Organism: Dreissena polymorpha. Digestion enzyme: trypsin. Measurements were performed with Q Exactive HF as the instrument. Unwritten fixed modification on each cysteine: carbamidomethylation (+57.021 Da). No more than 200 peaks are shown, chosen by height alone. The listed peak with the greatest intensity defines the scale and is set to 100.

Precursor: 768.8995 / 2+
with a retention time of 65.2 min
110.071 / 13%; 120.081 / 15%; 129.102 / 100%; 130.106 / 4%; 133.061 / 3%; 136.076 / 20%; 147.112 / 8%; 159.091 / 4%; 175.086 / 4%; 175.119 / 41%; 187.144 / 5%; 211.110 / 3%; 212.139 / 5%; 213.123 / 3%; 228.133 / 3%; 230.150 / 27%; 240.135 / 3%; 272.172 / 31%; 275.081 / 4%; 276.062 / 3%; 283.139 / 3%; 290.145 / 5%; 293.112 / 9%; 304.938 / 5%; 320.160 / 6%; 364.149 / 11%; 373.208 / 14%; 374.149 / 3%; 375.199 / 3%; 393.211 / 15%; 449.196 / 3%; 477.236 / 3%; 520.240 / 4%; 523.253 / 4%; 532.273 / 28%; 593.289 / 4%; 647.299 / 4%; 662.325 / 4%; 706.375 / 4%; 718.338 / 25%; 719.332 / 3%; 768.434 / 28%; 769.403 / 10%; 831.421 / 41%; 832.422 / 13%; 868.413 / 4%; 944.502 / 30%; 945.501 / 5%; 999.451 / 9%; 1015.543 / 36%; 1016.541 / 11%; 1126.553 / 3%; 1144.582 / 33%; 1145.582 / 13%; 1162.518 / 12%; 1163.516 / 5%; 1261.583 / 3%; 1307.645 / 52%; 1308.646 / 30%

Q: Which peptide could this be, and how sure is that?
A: TKYEAIIADLEDR (prob. 99%)

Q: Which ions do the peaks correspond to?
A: y1 (175.119) | y2 (290.145) | y4 (532.273) | y5 (647.299) | y6 (718.338) | y7 (831.421) | y8 (944.502) | y9 (1015.543) | y10 (1144.582) | y11 (1307.645) | b2 (230.150) | b3 (393.211) | b5 (593.289) | b6 (706.375) | b2-18 (212.139) | b2-17 (213.123) | b3-18 (375.199) | YE internal (293.112) | YEA internal (364.149) | YEAI internal (477.236) | Imm-Y (136.076) | y7+i (832.422) | y8+i (945.501) | y9+i (1016.541) | y10+i (1145.582) | y11+i (1308.646)

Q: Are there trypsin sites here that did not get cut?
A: The enzyme failed to cut after K2, giving a count of 1.

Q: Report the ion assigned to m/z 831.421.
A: The peak at m/z 831.421 is the ion y7, which here means the last 7 residues (IADLEDR), charge 1+.

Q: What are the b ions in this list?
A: b2, b3, b5 and b6.

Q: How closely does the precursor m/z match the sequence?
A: The theoretical m/z is 768.8988, which gives an error of +0.9 ppm.